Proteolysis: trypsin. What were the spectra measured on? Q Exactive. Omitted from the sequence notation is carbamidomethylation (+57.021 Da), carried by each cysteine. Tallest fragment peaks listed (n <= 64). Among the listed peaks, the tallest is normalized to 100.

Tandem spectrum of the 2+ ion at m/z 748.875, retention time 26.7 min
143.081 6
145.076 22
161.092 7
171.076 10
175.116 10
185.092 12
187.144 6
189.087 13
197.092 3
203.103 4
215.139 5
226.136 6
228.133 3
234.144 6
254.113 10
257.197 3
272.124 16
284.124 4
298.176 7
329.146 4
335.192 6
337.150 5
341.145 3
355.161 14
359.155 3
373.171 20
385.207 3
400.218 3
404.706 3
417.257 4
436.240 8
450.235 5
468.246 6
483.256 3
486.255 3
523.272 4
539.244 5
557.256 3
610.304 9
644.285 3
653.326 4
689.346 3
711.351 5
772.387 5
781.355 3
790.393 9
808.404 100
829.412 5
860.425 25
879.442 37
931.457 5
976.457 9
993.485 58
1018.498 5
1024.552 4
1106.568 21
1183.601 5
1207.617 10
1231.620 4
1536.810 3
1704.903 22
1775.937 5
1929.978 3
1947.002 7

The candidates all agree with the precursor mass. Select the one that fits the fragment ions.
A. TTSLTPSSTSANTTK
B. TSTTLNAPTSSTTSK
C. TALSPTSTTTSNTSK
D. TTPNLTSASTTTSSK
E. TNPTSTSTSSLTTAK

Candidate B, TSTTLNAPTSSTTSK. Counting the matched b and y ions gives 3 for A, 14 for B, 3 for C, 4 for D and 0 for E.

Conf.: 99%
Fragment matches:
ion	m/z
y2 +SK	234.144
y3 +T	335.192
y4 +T	436.240
y5 +S	523.272
y6 +S	610.304
y7 +T	711.351
y8 +P	808.404
y8 2+	404.706
y9 +A	879.442
y10 +N	993.485
y11 +L	1106.568
y12 +T	1207.617
b2 +TS	189.087
b7	689.346
y8-H2O	790.393
y10-NH3	976.457
b2-H2O	171.076
b3-H2O	272.124
b4-H2O	373.171
b5-H2O	486.255
a2	161.092
int. TT-H2O	185.092
int. TL-CO	187.144
int. TT	203.103
int. TL	215.139
int. LN	228.133
int. TLNA	400.218